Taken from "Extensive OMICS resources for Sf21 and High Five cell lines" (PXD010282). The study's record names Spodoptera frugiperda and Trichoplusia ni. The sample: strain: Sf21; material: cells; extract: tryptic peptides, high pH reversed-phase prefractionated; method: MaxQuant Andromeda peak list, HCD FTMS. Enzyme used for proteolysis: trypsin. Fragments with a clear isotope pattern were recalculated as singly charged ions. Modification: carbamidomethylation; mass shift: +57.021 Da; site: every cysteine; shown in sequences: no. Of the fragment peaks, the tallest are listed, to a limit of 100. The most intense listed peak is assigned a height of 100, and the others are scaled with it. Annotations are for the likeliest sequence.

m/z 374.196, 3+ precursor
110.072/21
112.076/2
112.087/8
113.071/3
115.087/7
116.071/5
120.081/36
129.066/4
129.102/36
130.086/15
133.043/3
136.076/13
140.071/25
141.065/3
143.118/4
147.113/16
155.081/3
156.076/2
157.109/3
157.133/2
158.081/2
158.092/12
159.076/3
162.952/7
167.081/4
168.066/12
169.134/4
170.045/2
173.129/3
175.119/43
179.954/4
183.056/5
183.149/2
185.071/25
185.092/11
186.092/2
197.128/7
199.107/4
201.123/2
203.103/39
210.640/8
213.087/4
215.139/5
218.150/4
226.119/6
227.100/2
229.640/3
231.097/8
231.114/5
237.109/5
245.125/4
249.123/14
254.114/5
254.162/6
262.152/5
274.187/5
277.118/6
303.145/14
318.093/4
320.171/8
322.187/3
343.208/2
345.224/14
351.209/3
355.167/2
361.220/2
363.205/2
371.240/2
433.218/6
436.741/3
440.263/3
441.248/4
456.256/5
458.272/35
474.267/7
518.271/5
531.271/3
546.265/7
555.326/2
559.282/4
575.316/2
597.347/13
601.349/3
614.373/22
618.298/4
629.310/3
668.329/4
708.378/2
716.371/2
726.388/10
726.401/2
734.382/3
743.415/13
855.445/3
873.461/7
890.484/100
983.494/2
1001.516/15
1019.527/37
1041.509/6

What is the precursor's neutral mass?
Mass (neutral) 1119.566 Da, computed as (m/z − 1.00728) × 3.

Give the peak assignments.
| m/z | ion |
|---|---|
| 112.087 | Imm-R-NH3 |
| 120.081 | Imm-F |
| 157.109 | y1-H2O |
| 158.092 | y1-NH3 |
| 169.134 | internal PV-CO |
| 175.119 | y1 |
| 197.128 | internal PV |
| 203.103 | a2 |
| 213.087 | b2-H2O |
| 229.640 | y4^2+ |
| 231.097 | b2 |
| 245.125 | y2-NH3 |
| 249.123 | internal EF-CO |
| 254.162 | internal RP |
| 262.152 | y2 |
| 277.118 | internal EF |
| 343.208 | y3-H2O |
| 361.220 | y3 |
| 363.205 | y6-H2O^2+ |
| 433.218 | internal FER |
| 436.741 | y7-H2O^2+ |
| 440.263 | y4-H2O |
| 441.248 | y4-NH3 |
| 458.272 | y4 |
| 597.347 | y5-NH3 |
| 614.373 | y5 |
| 726.388 | y6-NH3 |
| 743.415 | y6 |
| 873.461 | y7-NH3 |
| 890.484 | y7 |
| 1001.516 | y8-H2O |
| 1019.527 | y8 |

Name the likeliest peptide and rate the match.
TEFERPVSR
Certainty: near certain

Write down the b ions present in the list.
b2.